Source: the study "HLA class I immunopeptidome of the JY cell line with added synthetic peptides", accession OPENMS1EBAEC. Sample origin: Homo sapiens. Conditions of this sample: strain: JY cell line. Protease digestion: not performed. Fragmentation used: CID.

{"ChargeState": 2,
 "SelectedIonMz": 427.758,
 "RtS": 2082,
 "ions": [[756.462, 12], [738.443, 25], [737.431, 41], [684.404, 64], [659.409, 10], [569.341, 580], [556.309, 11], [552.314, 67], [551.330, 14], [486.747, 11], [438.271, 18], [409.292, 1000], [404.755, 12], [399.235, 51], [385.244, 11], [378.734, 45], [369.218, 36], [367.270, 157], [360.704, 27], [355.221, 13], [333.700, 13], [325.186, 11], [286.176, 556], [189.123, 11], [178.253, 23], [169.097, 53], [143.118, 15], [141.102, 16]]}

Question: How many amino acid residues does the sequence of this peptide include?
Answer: Residue count: 9.

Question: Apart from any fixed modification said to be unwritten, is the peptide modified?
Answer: None.

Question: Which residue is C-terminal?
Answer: Valine, written V.

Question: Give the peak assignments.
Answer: b(6) = 569.34 | y(3) = 286.18 | b(6)-17 = 552.31 | y(7) = 684.40 | int(PA) = 169.10 | int(KNGV) = 399.24 | b(8) = 737.43 | b(8)^2+ = 369.22 | b(8)-17^2+ = 360.70 | int(PA-28) = 141.10 | a(2) = 143.12 | b(6)-18 = 551.33 | b(7)^2+ = 333.70 | y(6) = 556.31 | b(7)-17^2+ = 325.19 | y(2) = 189.12 | y(4) = 385.24

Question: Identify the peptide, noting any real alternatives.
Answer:
1) GLKNGVPAV (99%)

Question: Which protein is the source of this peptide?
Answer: Coatomer subunit alpha (COPA, P53621), residues 991 to 999.

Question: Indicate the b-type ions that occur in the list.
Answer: b6, b7 and b8.

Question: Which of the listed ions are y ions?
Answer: y2, y3, y4, y6 and y7.